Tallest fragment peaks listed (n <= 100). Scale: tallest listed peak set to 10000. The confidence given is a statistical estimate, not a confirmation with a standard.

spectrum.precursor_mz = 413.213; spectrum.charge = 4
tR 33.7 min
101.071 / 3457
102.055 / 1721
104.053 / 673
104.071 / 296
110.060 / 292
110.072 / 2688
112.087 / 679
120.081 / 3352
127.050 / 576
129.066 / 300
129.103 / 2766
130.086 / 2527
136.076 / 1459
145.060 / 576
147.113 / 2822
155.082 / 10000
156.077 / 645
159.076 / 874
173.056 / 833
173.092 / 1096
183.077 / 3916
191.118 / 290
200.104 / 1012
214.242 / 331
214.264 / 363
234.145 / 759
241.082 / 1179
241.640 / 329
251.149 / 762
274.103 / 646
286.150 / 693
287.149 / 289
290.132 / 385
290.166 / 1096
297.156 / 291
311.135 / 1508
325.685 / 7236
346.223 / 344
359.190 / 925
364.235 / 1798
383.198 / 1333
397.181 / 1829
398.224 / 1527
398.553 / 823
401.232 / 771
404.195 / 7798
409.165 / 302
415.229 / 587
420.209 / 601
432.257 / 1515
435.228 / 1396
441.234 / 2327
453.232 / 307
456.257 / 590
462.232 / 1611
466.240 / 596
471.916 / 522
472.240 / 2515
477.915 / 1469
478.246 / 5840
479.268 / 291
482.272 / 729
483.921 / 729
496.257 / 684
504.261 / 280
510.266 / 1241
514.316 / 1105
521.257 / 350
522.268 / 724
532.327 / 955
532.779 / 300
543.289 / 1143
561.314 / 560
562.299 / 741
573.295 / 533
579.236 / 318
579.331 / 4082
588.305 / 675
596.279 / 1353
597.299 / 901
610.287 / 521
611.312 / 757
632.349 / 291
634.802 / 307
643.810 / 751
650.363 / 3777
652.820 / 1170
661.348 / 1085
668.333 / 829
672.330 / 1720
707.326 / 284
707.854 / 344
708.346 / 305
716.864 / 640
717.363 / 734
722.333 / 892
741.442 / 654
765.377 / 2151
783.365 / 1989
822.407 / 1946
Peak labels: 147.113 (y1); 432.257 (y3); 579.331 (y4); 290.166 (y4^2); 650.363 (y5); 325.685 (y5^2); 383.198 (y6^2); 822.407 (y7); 462.232 (y8^2); 398.224 (y10^3); 661.348 (y11^2); 441.234 (y11^3); 483.921 (y12^3); 129.103 (y1-H2O); 130.086 (y1-NH3); 415.229 (y3-NH3); 561.314 (y4-H2O); 562.299 (y4-NH3); 632.349 (y5-H2O); 453.232 (y8-H2O^2); 510.266 (y9-NH3^2); 716.864 (y12-NH3^2); 183.077 (b2-H2O); 311.135 (b3-H2O); 596.279 (b5-H2O); 102.055 (a1); 173.092 (a2); 274.103 (internal-TGD); 101.071 (Imm-Q); 112.087 (Imm-R-NH3); 120.081 (Imm-F); 717.363 (y12-NH3^2 13C)
Candidates, best first:
* EAQERLTGDAFREK: 0.99
Elemental formula: C69H112N22O25; Theoretical neutral mass: 1648.8169 Da; Matched intensity: 44%; Backbone bonds with an ion: 10 of 13; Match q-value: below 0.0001

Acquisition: The sample material stems from Mus musculus. Experimental condition: strain: C57BL/10J; extract: SDS lysate, MED FASP LysC and trypsin digest. The peptides result from digestion with trypsin. Spectra from Q Exactive HF, fragmentation method HCD.